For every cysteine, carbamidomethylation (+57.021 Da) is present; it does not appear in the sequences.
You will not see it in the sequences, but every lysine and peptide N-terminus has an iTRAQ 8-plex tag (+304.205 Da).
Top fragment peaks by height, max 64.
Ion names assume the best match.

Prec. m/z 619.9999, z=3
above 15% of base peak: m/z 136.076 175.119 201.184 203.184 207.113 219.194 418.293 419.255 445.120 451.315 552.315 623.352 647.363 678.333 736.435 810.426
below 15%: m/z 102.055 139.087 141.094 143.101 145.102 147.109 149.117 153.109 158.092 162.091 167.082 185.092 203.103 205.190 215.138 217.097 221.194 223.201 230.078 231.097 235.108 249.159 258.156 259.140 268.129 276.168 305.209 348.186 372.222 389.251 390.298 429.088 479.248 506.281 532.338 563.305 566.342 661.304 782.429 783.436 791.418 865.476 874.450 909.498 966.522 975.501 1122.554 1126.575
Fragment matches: 175.119 (y1 +R) | 276.168 (y2 +T) | 389.251 (y3 +L) | 552.315 (y4 +Y) | 623.352 (y5 +A) | 736.435 (y6 +L) | 865.476 (y7 +E) | 966.522 (y8 +T) | 419.255 (b1 +N) | 506.281 (b2 +S) | 563.305 (b3 +G) | 678.333 (b4 +D) | 791.418 (b5 +I) | 1122.554 (b8 +TTE) | 158.092 (y1-NH3) | 258.156 (y2-H2O) | 259.140 (y2-NH3) | 372.222 (y3-NH3) | 661.304 (b4-NH3) | 874.450 (b6-H2O) | 975.501 (b7-H2O) | 185.092 (int(TT-H2O)) | 203.103 (int(TT)) | 207.113 (int(AY-CO)) | 215.138 (int(IT)) | 231.097 (int(TE)) | 235.108 (int(AY)) | 348.186 (int(LAY)) | 102.055 (E immonium) | 136.076 (Y immonium) | 305.209 (cleaved tag)
Peptide candidates:
  NSGDITTELAYLTR: 0.99
Modified residues: only the fixed ones | Elemental formula: C73[13C]7H132N21[15N]O28 | Calculated monoisotopic mass: 1856.9787 Da | Neutral mass: 1856.978 Da | Stretches of unproven order: none

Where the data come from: The material is from Rattus rattus. enzyme=trypsin. Fragmentation was carried out by HCD, with LTQ Orbitrap Velos as the instrument.